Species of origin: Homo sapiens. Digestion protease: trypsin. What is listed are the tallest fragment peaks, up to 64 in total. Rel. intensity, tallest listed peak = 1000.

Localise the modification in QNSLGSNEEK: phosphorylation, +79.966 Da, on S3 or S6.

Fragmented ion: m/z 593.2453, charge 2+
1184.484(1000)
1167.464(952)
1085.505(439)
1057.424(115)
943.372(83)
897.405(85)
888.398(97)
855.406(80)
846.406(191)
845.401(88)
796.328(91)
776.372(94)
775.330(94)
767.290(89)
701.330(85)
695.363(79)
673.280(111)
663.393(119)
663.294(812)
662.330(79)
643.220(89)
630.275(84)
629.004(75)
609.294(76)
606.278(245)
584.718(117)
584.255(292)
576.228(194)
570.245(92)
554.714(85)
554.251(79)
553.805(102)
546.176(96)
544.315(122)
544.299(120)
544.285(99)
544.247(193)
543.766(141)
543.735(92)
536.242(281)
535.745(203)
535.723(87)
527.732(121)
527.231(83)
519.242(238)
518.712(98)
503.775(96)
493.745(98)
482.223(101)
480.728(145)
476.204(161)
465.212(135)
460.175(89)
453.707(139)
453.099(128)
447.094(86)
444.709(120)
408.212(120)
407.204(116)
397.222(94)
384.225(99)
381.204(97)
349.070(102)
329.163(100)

The residue carrying it is S3: QNS[+79.9663]LGSNEEK. A modification at S3 accounts for y5 at 606.278, y6 at 663.294 and y7 at 776.372, whereas one at S6 does not.

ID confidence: 0.99
Ion assignments:
- y4, 519.24
- precursor-H3PO4²⁺, 544.25
- precursor-NH3²⁺, 584.72
- y5, 606.28
- y6, 663.29
- y7, 776.37
- y8-H3PO4, 845.40
- y8, 943.37
- y9, 1057.42